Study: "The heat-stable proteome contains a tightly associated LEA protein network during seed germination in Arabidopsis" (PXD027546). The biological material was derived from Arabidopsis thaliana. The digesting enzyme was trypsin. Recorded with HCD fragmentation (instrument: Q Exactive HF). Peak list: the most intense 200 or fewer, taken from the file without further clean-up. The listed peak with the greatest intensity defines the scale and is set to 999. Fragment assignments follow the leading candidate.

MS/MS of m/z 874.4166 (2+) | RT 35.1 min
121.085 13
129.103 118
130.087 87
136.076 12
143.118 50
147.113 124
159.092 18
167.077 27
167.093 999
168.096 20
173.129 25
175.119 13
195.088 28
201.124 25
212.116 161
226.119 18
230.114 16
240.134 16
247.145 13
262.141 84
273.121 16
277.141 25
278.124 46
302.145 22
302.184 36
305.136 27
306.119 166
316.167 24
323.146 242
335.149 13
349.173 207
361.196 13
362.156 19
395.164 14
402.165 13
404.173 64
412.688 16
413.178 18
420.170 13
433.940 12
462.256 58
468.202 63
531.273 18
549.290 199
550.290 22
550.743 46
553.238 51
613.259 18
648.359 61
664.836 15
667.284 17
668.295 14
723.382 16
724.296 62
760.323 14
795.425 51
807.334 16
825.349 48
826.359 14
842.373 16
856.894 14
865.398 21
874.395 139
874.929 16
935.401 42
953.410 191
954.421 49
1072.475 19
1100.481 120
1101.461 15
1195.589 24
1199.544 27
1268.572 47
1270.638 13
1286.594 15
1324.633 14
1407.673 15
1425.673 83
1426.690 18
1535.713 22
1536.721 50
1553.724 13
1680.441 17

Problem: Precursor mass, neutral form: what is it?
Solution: 1746.819 Da. Working: subtract the proton mass 1.00728 from the m/z, then multiply by 2.

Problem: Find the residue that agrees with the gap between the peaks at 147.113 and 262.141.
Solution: The gap comes to 115.028. The residue that fits is aspartate (D), residue mass 115.027.

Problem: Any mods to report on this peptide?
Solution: Yes - carbamidomethylation on H1.

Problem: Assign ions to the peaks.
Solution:
  147.11 y1 +K
  262.14 y2 +D
  349.17 y3 +S
  462.26 y4 +L
  549.29 y5 +S
  648.36 y6 +V
  795.43 y7 +F
  1195.59 y12
  1324.63 y13 +E
  1425.67 y14 +T
  323.15 b2 +H(cam)Q
  553.24 b4 +TE
  667.28 b6 +GG
  724.30 b7 +G
  825.35 b8 +T
  413.18 b8²⁺
  953.41 b9 +Q
  1100.48 b10 +F
  550.74 b10²⁺
  1199.54 b11 +V
  1286.59 b12 +S
  129.10 y1-H2O
  130.09 y1-NH3
  531.27 y5-H2O
  1407.67 y14-H2O
  1536.72 y15-NH3
  305.14 b2-H2O
  306.12 b2-NH3
  807.33 b8-H2O
  404.17 b8-H2O²⁺
  935.40 b9-H2O
  468.20 b9-H2O²⁺
  1268.57 b12-H2O
  167.09 a1
  1072.48 a10
  173.13 SL-CO internal
  201.12 SL internal
  230.11 QT internal
  247.15 FV internal
  273.12 GGGT internal
  168.10 a1 iso1
  550.29 y5 iso1
  826.36 b8 iso1
  954.42 b9 iso1

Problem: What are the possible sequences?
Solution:
#1 H(cam)QTEGGGTQFVSLSDK	very likely, 85%